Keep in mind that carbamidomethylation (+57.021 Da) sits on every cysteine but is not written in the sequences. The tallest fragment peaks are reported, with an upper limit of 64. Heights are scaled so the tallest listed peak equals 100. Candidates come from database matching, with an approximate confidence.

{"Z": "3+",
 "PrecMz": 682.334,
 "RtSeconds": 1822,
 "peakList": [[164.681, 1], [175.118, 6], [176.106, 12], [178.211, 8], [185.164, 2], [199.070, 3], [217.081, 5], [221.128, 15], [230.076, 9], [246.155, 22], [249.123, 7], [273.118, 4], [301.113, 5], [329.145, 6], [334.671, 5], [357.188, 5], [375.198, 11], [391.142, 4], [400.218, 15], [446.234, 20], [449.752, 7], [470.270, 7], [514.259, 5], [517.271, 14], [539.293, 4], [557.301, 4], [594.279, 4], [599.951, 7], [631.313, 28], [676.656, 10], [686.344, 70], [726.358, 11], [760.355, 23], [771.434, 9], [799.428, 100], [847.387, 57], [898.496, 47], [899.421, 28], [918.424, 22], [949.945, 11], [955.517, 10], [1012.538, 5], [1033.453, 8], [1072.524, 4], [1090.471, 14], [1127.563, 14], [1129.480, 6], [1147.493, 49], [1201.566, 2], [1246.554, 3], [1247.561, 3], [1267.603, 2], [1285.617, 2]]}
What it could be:
* RAEISELVGGDASENAAEAR - 99%
Modified residues: none | Molecular formula: C82H137N27O34 | Calculated monoisotopic mass: 2043.9821 Da | Explained intensity: 83% | Backbone bonds with an ion: 17 of 19 | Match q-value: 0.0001 | Order not shown by the fragments: R1-E3
Assigned peaks: y1 = 175.118, internal SE-H2O = 199.070, internal SE = 217.081, internal GGD = 230.076, y2 = 246.155, internal GGDA = 301.113, internal VGGD = 329.145, b6-H2O^2 = 334.671, b3 = 357.188, y3 = 375.198, b7^2 = 400.218, y4 = 446.234, b8^2 = 449.752, b4 = 470.270, y5 = 517.271, b5-H2O = 539.293, b5 = 557.301, y6 = 631.313, precursor-NH3^3 = 676.656, b6 = 686.344, y7 = 760.355, a7 = 771.434, b7 = 799.428, y8 = 847.387, b8 = 898.496, y9 = 918.424, b9 = 955.517, b10 = 1012.538, y10 = 1033.453, y11 = 1090.471, b11 = 1127.563, y12-H2O = 1129.480, y12 = 1147.493, y13 = 1246.554, y13 isotope = 1247.561

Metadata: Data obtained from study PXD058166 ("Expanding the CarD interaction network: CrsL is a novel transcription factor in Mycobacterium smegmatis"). The sample material stems from Mycolicibacterium smegmatis. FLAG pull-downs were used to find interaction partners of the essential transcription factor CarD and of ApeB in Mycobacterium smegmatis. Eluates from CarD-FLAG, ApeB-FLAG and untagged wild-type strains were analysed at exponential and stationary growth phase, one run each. Anti-FLAG M2 resin immunoprecipitation from lysates, elution with 3x FLAG peptide, tryptic digestion; nanoLC on Acclaim PepMap100 50 cm column coupled to Orbitrap Fusion Lumos, label-free. Experimental condition: material: cells; genotype: ApeB-FLAG; treatment: anhydrotetracycline induction; dose: 10 ng/mL anhydrotetracycline; time: stationary phase (24 h); medium: Middlebrook 7H9 with 0.2% glycerol and 0.05% Tween 80; extract: anti-FLAG immunoprecipitation eluate. The peptides result from digestion with trypsin. Spectra were recorded on Orbitrap Fusion Lumos using HCD fragmentation.